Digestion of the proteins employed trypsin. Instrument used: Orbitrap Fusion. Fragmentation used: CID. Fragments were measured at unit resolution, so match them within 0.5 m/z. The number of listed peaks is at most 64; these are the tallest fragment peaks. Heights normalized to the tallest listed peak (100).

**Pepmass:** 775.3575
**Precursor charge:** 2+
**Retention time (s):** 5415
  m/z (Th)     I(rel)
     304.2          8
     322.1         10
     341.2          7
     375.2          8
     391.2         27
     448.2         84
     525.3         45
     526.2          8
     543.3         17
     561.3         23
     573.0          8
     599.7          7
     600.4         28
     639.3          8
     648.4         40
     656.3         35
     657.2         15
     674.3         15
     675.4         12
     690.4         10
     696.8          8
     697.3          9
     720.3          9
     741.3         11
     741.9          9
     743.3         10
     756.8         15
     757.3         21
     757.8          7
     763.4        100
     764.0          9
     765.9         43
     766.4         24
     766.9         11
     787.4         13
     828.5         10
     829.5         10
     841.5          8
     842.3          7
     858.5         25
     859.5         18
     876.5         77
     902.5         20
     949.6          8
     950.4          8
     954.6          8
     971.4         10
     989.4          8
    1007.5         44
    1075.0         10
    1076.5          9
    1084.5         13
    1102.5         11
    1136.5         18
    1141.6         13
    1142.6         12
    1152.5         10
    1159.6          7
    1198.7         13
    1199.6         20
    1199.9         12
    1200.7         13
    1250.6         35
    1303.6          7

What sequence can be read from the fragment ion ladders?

Taking the precursor at m/z 775.3575 with its charge of 2+, we get a neutral mass of 1548.700 Da.

y series read C-terminus first; origin at water plus a proton (19.018):
y2 304.2: +285.2 = a gap (could be E + R, or V + W, in either order)
y3 391.2: +87.0 = S
y4 448.2: +57.0 = G
y5 561.3: +113.1 = L/I
y6 648.4: +87.1 = S
y7 763.4: +115.0 = D
y8 876.5: +113.1 = L/I
y9 1007.5: +131.0 = M
y10 1136.5: +129.0 = E
y11 1250.6: +114.1 = N
Spacing between the final y ion and MH+: 299.1 = a gap (could be L/I + W, in either order)

Start at 1.007 (a proton) and follow the b series from the N-terminus:
b 674.3: +673.3 = residues not identified by this step
b 787.4: +113.1 = L/I
b 902.5: +115.1 = D
b 989.4: +86.9 = S
b 1102.5: +113.1 = L/I
b 1159.6: +57.1 = G
From the final b ion to the full peptide (MH+, water subtracted): 372.1 = possibly W + W

Partial sequence: [gap 299.1]NEMLDSLGS[gap 285.2]. L is written for L/I.

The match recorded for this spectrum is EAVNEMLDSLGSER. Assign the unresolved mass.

299.1 = EAV (calculated 299.148)
285.2 = ER (calculated 285.144)
Its calculated mass is 1548.709 Da, and the precursor gives 1548.700.

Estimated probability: 0.99
Peaks accounted for: {"304.2": "y2", "391.2": "y3", "448.2": "y4", "525.3": "b5-H2O", "543.3": "b5 or y5-H2O", "561.3": "y5", "648.4": "y6", "656.3": "b6-H2O", "674.3": "b6", "763.4": "y7", "765.9": "prec-H2O 2+", "787.4": "b7", "858.5": "y8-H2O", "876.5": "y8", "902.5": "b8", "971.4": "b9-H2O", "989.4": "b9", "1007.5": "y9", "1084.5": "b10-H2O", "1102.5": "b10", "1136.5": "y10", "1141.6": "b11-H2O", "1159.6": "b11", "1250.6": "y11"}